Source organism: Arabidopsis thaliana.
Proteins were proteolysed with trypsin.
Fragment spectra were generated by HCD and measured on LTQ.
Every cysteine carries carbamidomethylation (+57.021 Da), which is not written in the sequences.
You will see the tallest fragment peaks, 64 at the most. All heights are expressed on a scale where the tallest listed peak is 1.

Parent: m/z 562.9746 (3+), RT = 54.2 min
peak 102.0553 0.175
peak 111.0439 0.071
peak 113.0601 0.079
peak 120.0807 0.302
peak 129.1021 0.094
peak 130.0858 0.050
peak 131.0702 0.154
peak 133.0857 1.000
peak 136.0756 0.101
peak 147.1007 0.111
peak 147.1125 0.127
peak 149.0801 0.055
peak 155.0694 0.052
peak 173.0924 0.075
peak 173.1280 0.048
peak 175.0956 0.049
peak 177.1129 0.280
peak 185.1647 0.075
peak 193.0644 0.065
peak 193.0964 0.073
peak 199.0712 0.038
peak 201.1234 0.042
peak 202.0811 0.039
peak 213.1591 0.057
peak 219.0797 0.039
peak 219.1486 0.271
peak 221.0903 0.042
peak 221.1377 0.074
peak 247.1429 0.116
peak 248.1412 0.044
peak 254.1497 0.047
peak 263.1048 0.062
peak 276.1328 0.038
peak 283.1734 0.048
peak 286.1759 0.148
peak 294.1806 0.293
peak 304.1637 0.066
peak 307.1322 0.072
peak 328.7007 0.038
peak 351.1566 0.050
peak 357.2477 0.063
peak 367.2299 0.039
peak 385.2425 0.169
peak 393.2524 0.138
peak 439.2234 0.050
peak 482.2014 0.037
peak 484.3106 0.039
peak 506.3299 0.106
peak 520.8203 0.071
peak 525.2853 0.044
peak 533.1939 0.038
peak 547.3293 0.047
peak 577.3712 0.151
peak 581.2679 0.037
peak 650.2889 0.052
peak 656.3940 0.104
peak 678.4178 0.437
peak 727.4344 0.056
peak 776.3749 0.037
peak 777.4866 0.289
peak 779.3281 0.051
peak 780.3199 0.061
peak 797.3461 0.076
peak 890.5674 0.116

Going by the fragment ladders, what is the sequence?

The precursor has m/z 562.9746 and charge 3+, which gives a neutral mass of 1685.902 Da.

y series | from C-terminus | start H2O + H+ (19.018):
y1 147.1125: +128.0947 = K
y2 294.1806: +147.0681 = F
y3 393.2524: +99.0718 = V
y4 506.3299: +113.0775 = L/I
y5 577.3712: +71.0413 = A
y6 678.4178: +101.0466 = T
y7 777.4866: +99.0688 = V
y8 890.5674: +113.0808 = L/I
MH+ exceeds the last y ion by 796.34, corresponding to an unread stretch

b series | from N-terminus | start H+ (1.007):
b2 247.1429: +246.1356 = tentatively F + V, order unknown
b3 304.1637: +57.0208 = G
b5 581.2679: +277.1042 = tentatively N + Y, order unknown
b7 797.3461: +216.0782 = tentatively D + T, or E + S, order unknown

Result: <gap 246.1356>G<gap 277.1042><gap 216.0782>LVTALVFK, incomplete where a mass is shown. Any L could be I.

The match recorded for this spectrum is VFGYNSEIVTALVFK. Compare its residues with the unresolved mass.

246.1356: VF, 246.137 by calculation
277.1042: YN, 277.106 by calculation
216.0782: SE, 216.075 by calculation
Calculated mass 1685.903 Da; observed 1685.902 Da.

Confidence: 0.99
Marked peaks: 102.0553 is imm. E, 120.0807 is imm. F, 129.1021 is y1-H2O, 130.0858 is y1-NH3, 136.0756 is imm. Y, 147.1125 is y1, 173.0924 is int. TA, 173.1280 is int. VT-CO, 185.1647 is int. IV-CO, 193.0964 is int. GY-CO, 201.1234 is int. VT, 202.0811 is int. NS, 213.1591 is int. IV, 219.1486 is a2, 221.0903 is int. GY, 247.1429 is b2, 286.1759 is int. TAL, 294.1806 is y2, 304.1637 is b3, 385.2425 is int. IVTA, 393.2524 is y3, 482.2014 is int. FGYN, 506.3299 is y4, 577.3712 is y5, 581.2679 is b5, 650.2889 is b6-H2O, 678.4178 is y6, 777.4866 is y7, 779.3281 is b7-H2O, 780.3199 is b7-NH3, 797.3461 is b7, 890.5674 is y8